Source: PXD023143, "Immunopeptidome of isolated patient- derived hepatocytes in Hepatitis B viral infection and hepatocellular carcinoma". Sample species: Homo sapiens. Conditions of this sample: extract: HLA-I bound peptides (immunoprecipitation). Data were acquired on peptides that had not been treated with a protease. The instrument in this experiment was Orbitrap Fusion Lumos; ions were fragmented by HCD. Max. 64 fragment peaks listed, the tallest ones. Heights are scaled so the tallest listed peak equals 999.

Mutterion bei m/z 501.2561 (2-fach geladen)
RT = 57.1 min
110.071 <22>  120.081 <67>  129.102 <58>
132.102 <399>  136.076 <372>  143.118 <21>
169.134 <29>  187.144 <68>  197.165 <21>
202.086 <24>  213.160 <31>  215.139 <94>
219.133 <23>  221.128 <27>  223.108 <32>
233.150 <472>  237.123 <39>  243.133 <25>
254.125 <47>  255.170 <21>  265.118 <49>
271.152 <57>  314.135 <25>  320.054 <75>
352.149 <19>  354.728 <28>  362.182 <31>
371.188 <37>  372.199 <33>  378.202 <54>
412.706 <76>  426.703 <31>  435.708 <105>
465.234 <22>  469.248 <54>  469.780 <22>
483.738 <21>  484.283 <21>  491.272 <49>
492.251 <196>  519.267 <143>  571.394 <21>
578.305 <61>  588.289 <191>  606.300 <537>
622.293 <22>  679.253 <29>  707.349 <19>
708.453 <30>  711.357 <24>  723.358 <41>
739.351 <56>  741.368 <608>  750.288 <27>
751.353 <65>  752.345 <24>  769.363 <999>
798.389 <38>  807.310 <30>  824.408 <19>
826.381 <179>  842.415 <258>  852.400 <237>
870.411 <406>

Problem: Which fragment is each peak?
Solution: 132.102 -> y1, 233.150 -> y2, 271.152 -> b2, 372.199 -> b3, 519.267 -> b4, 606.300 -> b5, 769.363 -> b6, 870.411 -> b7, 435.708 -> b7^2, 215.139 -> y2-18, 378.202 -> y3-18, 465.234 -> y4-18, 254.125 -> b2-17, 588.289 -> b5-18, 751.353 -> b6-18, 852.400 -> b7-18, 426.703 -> b7-18^2, 491.272 -> a4, 578.305 -> a5, 741.368 -> a6, 842.415 -> a7, 492.251 -> p-18^2, 237.123 -> int. YT-28, 265.118 -> int. YT, 352.149 -> int. SYT, 120.081 -> Imm-F, 136.076 -> Imm-Y

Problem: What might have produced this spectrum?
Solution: NRTFSYTL [firm]

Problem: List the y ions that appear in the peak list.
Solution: y1 and y2.

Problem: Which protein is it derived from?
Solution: Kelch-like ECH-associated protein 1 (KEAP1, Q14145), residues 49 to 56.

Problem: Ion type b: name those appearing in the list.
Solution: b2, b3, b4, b5, b6 and b7.

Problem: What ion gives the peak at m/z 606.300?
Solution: Identity of m/z 606.300: b5 - the first 5 residues (NRTFS), charge 1+.